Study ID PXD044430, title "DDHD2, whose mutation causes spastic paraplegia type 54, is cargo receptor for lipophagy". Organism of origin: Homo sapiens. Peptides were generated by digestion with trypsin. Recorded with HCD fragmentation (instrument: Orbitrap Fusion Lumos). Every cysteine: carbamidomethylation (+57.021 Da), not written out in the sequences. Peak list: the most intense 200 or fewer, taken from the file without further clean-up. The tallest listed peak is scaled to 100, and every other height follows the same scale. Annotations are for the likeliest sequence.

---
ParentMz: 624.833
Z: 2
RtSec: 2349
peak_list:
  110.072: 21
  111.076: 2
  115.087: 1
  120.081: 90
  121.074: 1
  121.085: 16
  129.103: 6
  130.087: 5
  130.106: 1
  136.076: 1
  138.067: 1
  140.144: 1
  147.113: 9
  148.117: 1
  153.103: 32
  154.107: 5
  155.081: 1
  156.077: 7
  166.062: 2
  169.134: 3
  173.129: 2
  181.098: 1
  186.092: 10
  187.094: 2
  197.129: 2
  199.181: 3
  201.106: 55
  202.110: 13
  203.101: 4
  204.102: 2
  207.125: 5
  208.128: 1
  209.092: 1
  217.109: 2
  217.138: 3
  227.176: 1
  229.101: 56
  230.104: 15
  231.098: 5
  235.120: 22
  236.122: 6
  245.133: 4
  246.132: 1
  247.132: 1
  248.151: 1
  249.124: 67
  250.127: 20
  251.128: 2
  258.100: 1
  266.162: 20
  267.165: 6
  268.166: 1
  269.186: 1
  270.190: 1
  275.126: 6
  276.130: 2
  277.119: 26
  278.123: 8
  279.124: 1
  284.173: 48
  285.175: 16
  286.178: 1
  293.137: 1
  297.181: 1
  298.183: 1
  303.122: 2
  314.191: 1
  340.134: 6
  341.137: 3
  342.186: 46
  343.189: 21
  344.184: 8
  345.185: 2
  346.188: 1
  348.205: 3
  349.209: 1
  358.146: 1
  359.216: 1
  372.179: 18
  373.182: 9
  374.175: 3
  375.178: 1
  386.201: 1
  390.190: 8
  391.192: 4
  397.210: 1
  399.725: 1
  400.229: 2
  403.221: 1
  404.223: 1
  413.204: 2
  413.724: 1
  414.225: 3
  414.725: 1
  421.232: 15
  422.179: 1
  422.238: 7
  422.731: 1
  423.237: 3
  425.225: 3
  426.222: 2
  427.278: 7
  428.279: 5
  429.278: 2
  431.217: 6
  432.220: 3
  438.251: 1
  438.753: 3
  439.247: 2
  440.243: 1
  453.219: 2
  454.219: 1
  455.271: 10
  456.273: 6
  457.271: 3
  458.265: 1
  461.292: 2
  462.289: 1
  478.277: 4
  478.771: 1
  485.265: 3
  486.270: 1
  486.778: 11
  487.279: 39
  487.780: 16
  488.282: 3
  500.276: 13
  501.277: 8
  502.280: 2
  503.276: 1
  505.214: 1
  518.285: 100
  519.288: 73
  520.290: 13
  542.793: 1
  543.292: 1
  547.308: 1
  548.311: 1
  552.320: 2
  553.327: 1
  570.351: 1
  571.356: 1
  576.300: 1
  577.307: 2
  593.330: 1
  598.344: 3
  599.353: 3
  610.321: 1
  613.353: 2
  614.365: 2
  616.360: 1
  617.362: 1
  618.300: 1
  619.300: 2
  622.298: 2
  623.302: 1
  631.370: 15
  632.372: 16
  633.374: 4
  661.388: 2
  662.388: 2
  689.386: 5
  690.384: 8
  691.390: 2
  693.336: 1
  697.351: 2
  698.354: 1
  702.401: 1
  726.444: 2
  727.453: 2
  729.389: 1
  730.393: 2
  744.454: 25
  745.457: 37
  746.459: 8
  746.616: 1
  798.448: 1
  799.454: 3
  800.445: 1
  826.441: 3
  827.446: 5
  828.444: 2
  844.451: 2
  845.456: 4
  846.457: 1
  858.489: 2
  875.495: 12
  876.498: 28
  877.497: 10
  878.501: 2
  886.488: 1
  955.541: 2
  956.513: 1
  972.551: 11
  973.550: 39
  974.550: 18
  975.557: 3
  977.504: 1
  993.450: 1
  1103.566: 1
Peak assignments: y(1) (147.113) | y(2) (284.173) | y(3) (421.232) | y(4) (518.285) | y(5) (631.370) | y(6) (744.454) | y(7) (875.495) | y(7)^2+ (438.251) | y(8) (972.551) | y(8)^2+ (486.778) | b(2) (277.119) | b(3) (374.175) | b(4) (505.214) | b(5) (618.300) | y(1)-H2O (129.103) | y(1)-NH3 (130.087) | y(2)-H2O (266.162) | y(3)-H2O (403.221) | y(4)-H2O (500.276) | a(2) (249.124) | int. LI-CO (199.181) | int. PM-CO (201.106) | int. PH-CO (207.125) | int. ML-CO (217.138) | int. LI (227.176) | int. PM (229.101) | int. PH (235.120) | int. ML (245.133) | int. HH-CO (247.132) | int. HH (275.126) | int. EPM-H2O (340.134) | int. PML (342.186) | int. IPH (348.205) | int. EPM (358.146) | int. PHH (372.179) | int. PMLI (455.271) | int. LIPH (461.292) | int. IPHH (485.265) | int. PMLIP (552.320) | int. PMLIPH (689.386) | Imm-H (110.072) | Imm-F (120.081) | Imm-H iso1 (111.076) | Imm-F iso1 (121.085) | y(1)-H2O iso1 (130.106) | y(1) iso1 (148.117) | int. PM-CO iso1 (202.110) | int. PH-CO iso1 (208.128) | int. PM iso1 (230.104) | int. PH iso1 (236.122) | a(2) iso1 (250.127) | y(2)-H2O iso1 (267.165) | y(2)-H2O iso2 (268.166) | int. HH iso1 (276.130) | b(2) iso1 (278.123) | b(2) iso2 (279.124) | y(2) iso1 (285.175) | y(2) iso2 (286.178) | int. EPM-H2O iso1 (341.137) | int. PML iso1 (343.189) | int. IPH iso1 (349.209) | int. PHH iso1 (373.182) | b(3) iso1 (375.178) | y(3)-H2O iso1 (404.223) | y(3) iso1 (422.238) | y(3) iso2 (423.237) | int. PMLI iso1 (456.273) | int. IPHH iso1 (486.270) | y(4)-H2O iso1 (501.277) | y(4)-H2O iso2 (502.280)
Candidates, best first:
  FEPMLIPHHK, 99%
Elemental formula: C59H89N15O13S; Share of listed intensity explained: 61%; Protein match: Triacylglycerol hydrolase DDHD2 (DDHD2, O94830); Position in protein: 557-566; Organism: Homo sapiens; Neutral mass: 1247.651 Da; Peptide ends: one end was not made by the enzyme